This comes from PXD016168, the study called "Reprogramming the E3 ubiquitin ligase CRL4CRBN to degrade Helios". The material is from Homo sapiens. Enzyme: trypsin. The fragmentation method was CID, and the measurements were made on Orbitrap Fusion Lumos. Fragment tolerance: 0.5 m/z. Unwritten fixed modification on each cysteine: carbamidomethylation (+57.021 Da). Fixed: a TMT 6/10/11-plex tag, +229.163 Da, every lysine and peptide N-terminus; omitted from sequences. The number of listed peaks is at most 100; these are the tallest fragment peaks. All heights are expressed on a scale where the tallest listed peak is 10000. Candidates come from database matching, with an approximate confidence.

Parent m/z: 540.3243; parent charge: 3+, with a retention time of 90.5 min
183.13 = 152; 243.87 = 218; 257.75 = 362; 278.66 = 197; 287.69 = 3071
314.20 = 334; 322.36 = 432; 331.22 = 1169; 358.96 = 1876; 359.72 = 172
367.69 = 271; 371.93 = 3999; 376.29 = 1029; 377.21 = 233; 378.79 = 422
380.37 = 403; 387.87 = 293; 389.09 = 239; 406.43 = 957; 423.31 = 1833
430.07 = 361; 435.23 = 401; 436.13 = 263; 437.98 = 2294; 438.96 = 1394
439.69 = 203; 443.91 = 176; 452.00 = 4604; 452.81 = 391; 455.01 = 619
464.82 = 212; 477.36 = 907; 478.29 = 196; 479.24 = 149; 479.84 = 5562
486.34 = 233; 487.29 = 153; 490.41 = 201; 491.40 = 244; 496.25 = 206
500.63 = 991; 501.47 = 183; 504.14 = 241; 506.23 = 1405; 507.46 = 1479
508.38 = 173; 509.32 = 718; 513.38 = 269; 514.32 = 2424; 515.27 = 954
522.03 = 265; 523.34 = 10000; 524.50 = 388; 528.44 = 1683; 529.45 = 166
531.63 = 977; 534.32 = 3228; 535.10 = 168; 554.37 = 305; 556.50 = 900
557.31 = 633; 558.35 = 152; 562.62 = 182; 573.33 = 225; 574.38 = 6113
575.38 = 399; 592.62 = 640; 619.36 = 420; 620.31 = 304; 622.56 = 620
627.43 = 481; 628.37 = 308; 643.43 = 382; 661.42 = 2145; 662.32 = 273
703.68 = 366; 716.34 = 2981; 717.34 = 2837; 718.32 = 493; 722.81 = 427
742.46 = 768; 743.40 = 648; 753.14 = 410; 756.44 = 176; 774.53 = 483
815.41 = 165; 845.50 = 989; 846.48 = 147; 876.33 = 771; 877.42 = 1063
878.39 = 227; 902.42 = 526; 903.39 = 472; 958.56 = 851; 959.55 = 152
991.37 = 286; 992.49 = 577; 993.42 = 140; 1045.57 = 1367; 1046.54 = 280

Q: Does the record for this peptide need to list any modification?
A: Modifications to report: none.

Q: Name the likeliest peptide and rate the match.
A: IPNYQLSPTK
Conf.: firm

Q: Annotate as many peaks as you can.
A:
ion	m/z
y3^2+	287.69
y4^2+	331.22
y1	376.29
y1 isotope	377.21
y5^2+	387.87
b5^2+	423.31
y6^2+	452.00
y2	477.36
y2 isotope	478.29
b6^2+	479.84
b7-H2O^2+	514.32
b7^2+	523.34
prec-H2O^3+	534.32
b3	554.37
y3	574.38
y3 isotope	575.38
y4-H2O	643.43
y4	661.42
y4 isotope	662.32
y5	774.53
b5	845.50
b5 isotope	846.48
b6	958.56
b6 isotope	959.55
b7	1045.57
b7 isotope	1046.54

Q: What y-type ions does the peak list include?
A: y1, y2, y3, y4, y5 and y6.